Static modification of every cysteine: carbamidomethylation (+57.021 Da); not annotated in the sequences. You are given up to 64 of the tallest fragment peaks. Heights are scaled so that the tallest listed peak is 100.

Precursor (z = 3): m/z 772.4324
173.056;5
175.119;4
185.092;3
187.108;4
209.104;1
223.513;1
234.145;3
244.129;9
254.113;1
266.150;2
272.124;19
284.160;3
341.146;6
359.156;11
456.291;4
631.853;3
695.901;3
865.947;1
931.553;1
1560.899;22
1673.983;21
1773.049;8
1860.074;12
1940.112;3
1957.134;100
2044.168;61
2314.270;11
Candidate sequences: {"DGVSPSVIGLKLRDEHGVPLAR": "99%"}
Error: -0.2 ppm | Matched intensity: 94% | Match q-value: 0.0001 | Organism: Nitrososphaera viennensis | Neutral mass: 2314.275 Da
Annotated peaks:
  173.056 b2
  175.119 y1
  185.092 int SP
  187.108 int VS
  244.129 a3
  254.113 b3-H2O
  266.150 int VSP-H2O
  272.124 b3
  284.160 int VSP
  341.146 b4-H2O
  359.156 b4
  456.291 y4
  631.853 y11²⁺
  695.901 y12²⁺
  1560.899 y14
  1673.983 y15
  1773.049 y16
  1860.074 y17
  1940.112 y18-NH3
  1957.134 y18
  2044.168 y19

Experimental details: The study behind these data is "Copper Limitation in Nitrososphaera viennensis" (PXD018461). organism=Nitrososphaera viennensis EN76. Experimental condition: strain: EN76; material: cells; treatment: copper limitation (TETA chelator); time: 13 days; extract: TRIzol protein extract. Proteolytic enzyme: trypsin. Instrument | Q Exactive Plus. Where isotope peaks gave a fragment's charge, it was converted to its singly charged m/z.